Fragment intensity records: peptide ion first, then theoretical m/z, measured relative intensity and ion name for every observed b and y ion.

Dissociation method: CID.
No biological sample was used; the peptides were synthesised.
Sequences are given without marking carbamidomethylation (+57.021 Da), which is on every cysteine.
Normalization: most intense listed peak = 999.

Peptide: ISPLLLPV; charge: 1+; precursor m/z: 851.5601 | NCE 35
298.176 ... 10 "b3"
411.260 ... 60 "b4"
524.344 ... 180 "b5"
637.428 ... 999 "b6"
734.481 ... 70 "b7"
738.476 ... 20 "y7"

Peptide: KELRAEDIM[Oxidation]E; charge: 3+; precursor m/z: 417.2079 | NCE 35
148.060 ... 168 "y1"
295.096 ... 32 "y2"
364.208 ... 21 "b6^2+"
408.180 ... 74 "y3"
421.722 ... 53 "b7^2+"
478.264 ... 305 "b8^2+"
551.782 ... 999 "b9^2+"
561.261 ... 21 "y9^2+"

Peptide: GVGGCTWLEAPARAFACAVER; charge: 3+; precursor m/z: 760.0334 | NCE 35
271.140 ... 20 "b4"
403.230 ... 40 "y3"
431.171 ... 40 "b5"
474.267 ... 10 "y4"
532.218 ... 20 "b6"
540.274 ... 40 "y9^2+"
624.319 ... 310 "y11^2+"
634.298 ... 40 "y5"
659.838 ... 559 "y12^2+"
678.330 ... 20 "b13^2+"
705.335 ... 70 "y6"
713.848 ... 30 "b14^2+"
718.298 ... 80 "b7"
724.359 ... 779 "y13^2+"
780.901 ... 759 "y14^2+"
787.383 ... 40 "b15^2+"
822.901 ... 20 "b16^2+"
831.382 ... 50 "b8"
852.403 ... 50 "y7"
873.941 ... 579 "y15^2+"
902.917 ... 20 "b17^2+"
923.440 ... 20 "y8"
924.465 ... 609 "y16^2+"
960.424 ... 70 "b9"
987.969 ... 10 "b19^2+"
1004.480 ... 260 "y17^2+"
1031.462 ... 80 "b10"
1032.991 ... 90 "y18^2+"
1052.491 ... 50 "b20^2+"
1061.501 ... 999 "y19^2+"

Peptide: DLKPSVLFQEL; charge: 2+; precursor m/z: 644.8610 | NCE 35
229.118 ... 40 "b2"
261.145 ... 70 "y2"
357.213 ... 190 "b3"
389.203 ... 160 "y3"
450.763 ... 50 "b8^2+"
514.792 ... 200 "b9^2+"
530.805 ... 160 "y9^2+"
536.271 ... 260 "y4"
541.298 ... 20 "b5"
579.314 ... 609 "b10^2+"
587.348 ... 40 "y10^2+"
748.424 ... 20 "y6"
753.451 ... 410 "b7"
900.519 ... 370 "b8"
932.509 ... 999 "y8"
1028.578 ... 370 "b9"
1060.604 ... 170 "y9"
1157.620 ... 60 "b10"

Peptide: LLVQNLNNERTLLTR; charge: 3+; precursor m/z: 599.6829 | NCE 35
227.175 ... 100 "b2"
326.244 ... 30 "b3"
380.245 ... 10 "y6^2+"
444.767 ... 10 "y7^2+"
454.302 ... 20 "b4"
501.788 ... 20 "y8^2+"
558.810 ... 100 "y9^2+"
568.345 ... 20 "b5"
615.352 ... 70 "y10^2+"
672.373 ... 260 "y11^2+"
736.402 ... 509 "y12^2+"
785.937 ... 999 "y13^2+"
842.479 ... 80 "y14^2+"

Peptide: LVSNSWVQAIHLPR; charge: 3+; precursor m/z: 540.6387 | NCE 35
213.160 ... 50 "b2"
467.285 ... 20 "y8^2+"
522.315 ... 30 "y4"
560.325 ... 30 "y9^2+"
603.841 ... 30 "y10^2+"
660.862 ... 20 "y11^2+"
704.378 ... 999 "y12^2+"
706.436 ... 10 "y6"
753.912 ... 50 "y13^2+"

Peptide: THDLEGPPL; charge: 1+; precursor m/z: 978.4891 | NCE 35
326.207 ... 210 "y3"
354.141 ... 180 "b3"
383.229 ... 100 "y4"
467.225 ... 170 "b4"
512.271 ... 50 "y5"
596.267 ... 909 "b5"
625.356 ... 150 "y6"
653.289 ... 999 "b6"
740.383 ... 120 "y7"
750.342 ... 280 "b7"
847.394 ... 120 "b8"
877.441 ... 50 "y8"

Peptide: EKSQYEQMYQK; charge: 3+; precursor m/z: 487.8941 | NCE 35
147.113 ... 92 "y1"
219.621 ... 46 "y3^2+"
237.121 ... 92 "b4^2+"
258.145 ... 46 "b2"
275.171 ... 77 "y2"
285.141 ... 77 "y4^2+"
349.171 ... 200 "y5^2+"
383.174 ... 46 "b6^2+"
413.692 ... 108 "y6^2+"
438.235 ... 999 "y3"
447.204 ... 46 "b7^2+"
473.235 ... 46 "b4"
495.223 ... 200 "y7^2+"
512.724 ... 31 "b8^2+"
559.253 ... 15 "y8^2+"
569.275 ... 522 "y4"
594.255 ... 92 "b9^2+"
602.769 ... 154 "y9^2+"
636.299 ... 31 "b5"
658.285 ... 108 "b10^2+"
697.334 ... 707 "y5"
765.341 ... 31 "b6"
826.376 ... 92 "y6"
989.440 ... 15 "y7"

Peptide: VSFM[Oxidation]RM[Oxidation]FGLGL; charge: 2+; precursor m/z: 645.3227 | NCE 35
189.123 ... 30 "y2"
302.207 ... 50 "y3"
334.176 ... 10 "b3"
359.229 ... 70 "y4"
466.212 ... 30 "b7^2+"
478.738 ... 50 "y8^2+"
481.212 ... 60 "b4"
494.723 ... 140 "b8^2+"
506.297 ... 130 "y5"
551.265 ... 999 "b9^2+"
552.272 ... 569 "y9^2+"
579.775 ... 629 "b10^2+"
595.788 ... 180 "y10^2+"
637.313 ... 240 "b5"
653.333 ... 10 "y6"
784.348 ... 130 "b6"
809.434 ... 100 "y7"
931.416 ... 320 "b7"
956.469 ... 70 "y8"
988.438 ... 210 "b8"
1101.522 ... 170 "b9"
1103.538 ... 40 "y9"
1158.543 ... 20 "b10"
1190.570 ... 20 "y10"

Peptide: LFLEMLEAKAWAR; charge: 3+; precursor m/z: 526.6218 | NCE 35
261.160 ... 100 "b2"
351.706 ... 20 "y6^2+"
374.244 ... 10 "b3"
472.769 ... 10 "y8^2+"
503.286 ... 20 "b4"
538.296 ... 30 "b9^2+"
602.811 ... 80 "y10^2+"
659.353 ... 999 "y11^2+"
732.887 ... 110 "y12^2+"